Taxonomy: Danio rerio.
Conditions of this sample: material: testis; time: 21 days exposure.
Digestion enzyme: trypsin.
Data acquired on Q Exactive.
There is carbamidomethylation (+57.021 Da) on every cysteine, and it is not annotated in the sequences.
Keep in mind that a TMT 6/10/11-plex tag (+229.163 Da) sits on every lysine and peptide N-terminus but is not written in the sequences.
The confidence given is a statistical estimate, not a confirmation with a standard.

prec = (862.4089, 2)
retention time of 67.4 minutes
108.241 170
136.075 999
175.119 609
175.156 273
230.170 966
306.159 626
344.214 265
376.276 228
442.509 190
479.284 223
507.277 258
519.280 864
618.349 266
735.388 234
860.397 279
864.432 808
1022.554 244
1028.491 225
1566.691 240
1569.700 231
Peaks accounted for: 175.119 y1, 306.159 y2, 860.397 y6, 344.214 b1, 507.277 b2, 735.388 b4, 864.432 b5, 479.284 a2, 136.075 Y immonium, 230.170 whole tag
Proposed peptide: NYVEEYVYEMR - very strong
Elemental formula: C75[13C]4H115N16[15N]O24S; Calculated mass: 1722.8126 Da; Error: -5.4 ppm; Cleavages seen: 6 of 10; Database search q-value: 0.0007